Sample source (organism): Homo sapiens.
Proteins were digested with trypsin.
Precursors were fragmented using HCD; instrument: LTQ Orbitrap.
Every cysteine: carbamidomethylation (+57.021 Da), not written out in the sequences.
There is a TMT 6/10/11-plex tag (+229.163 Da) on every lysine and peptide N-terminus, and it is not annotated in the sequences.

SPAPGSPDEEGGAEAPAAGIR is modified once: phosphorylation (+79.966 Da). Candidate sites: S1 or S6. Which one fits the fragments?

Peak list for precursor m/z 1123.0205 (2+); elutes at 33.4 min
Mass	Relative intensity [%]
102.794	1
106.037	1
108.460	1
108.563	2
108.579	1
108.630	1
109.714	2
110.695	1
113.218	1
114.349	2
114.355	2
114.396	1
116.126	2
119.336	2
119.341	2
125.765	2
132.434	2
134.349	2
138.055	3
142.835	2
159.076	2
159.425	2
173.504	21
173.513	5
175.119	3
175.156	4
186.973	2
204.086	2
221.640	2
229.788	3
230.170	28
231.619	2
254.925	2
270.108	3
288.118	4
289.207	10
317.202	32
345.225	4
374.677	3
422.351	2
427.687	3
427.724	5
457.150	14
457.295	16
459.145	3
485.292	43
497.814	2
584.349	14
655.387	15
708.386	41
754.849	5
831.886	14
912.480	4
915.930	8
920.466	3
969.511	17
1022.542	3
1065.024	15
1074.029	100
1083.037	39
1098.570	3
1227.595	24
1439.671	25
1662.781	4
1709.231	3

b1 at 317.202 and b3 at 485.292 can be matched with the modification on S6, but not with it on S1. It sits on S6: SPAPGS[Phospho]PDEEGGAEAPAAGIR.

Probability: 0.99
Annotated peaks:
1074.029,prec-H3PO4^2
485.292,b3
708.386,b6-H3PO4
317.202,b1
230.170,intact tag
1439.671,y15
1227.595,y13
969.511,y11
457.295,a3
655.387,y7
584.349,y6
831.886,y18-H3PO4^2
289.207,a1
915.930,y20-H3PO4^2
754.849,y16-H3PO4^2
1662.781,y18-H3PO4
345.225,y3
912.480,y10
175.119,y1
920.466,b8-H3PO4